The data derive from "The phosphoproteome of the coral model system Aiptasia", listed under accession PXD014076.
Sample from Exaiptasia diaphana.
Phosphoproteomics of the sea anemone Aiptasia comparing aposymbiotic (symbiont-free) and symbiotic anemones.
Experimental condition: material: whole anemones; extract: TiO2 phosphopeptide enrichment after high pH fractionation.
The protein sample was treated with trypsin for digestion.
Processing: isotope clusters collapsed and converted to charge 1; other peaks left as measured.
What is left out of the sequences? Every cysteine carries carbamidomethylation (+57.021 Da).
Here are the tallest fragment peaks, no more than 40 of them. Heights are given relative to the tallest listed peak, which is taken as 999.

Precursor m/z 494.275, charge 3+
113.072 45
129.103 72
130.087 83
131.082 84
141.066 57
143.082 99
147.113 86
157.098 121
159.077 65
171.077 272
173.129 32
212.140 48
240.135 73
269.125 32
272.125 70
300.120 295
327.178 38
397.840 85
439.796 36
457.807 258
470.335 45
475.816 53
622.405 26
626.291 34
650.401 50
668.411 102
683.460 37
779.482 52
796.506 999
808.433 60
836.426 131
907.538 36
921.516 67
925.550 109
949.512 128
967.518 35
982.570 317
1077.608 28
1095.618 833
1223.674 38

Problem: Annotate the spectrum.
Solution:
y1+ +K: 147.113
y4+ +PLI: 470.335
y6+ +GR: 683.460
y7+ +P(ox): 796.506
y8+ +E: 925.550
y9+ +G: 982.570
y10+ +P(ox): 1095.618
y12+ +GA: 1223.674
b2+ +GT: 159.077
y1-H2O+: 129.103
y1-NH3+: 130.087
y7-NH3+: 779.482
y8-H2O+: 907.538
y10-H2O+: 1077.608
b2-H2O+: 141.066
b3-H2O+: 240.135
a2+: 131.082
int P(ox)G-CO: 143.082
int VG: 157.098
int P(ox)G: 171.077
int P(ox)GE: 300.120
int P(ox)GR: 327.178
int P(ox)GEP(ox)GR: 626.291
int P(ox)GRPLI: 650.401

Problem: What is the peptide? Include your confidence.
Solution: GTVGAP(ox)GEP(ox)GRPLIK 90%